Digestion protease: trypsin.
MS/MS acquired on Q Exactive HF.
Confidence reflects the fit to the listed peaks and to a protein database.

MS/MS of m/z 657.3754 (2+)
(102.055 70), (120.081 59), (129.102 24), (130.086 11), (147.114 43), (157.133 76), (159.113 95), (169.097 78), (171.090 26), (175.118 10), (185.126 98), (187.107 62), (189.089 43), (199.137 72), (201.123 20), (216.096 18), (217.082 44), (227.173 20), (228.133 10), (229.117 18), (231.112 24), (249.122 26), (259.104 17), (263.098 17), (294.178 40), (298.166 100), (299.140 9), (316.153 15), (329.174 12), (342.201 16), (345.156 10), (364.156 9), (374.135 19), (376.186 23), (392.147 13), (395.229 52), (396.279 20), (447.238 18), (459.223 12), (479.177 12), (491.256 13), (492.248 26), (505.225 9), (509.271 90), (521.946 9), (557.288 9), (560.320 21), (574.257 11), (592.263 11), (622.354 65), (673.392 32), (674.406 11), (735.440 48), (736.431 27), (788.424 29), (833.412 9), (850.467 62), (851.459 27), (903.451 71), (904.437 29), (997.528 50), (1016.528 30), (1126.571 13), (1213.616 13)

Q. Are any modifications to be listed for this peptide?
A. No.

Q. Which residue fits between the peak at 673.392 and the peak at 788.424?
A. The match is aspartate (D): gap 115.032, residue mass 115.027.

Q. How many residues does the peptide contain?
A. A total of 12 residues.

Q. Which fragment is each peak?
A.
185.126,b2
157.133,a2
903.451,y8
673.392,y6
1016.528,y9
788.424,y7
736.431,b7-H2O
560.320,y5
447.238,y4
175.118,y1

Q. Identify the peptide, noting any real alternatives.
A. AILIDDILNTGR - firm

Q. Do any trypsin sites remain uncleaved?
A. No missed sites.

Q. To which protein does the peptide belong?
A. Putative ribose-phosphate pyrophosphokinase 2 (prs2, P65241), residues 218 to 229.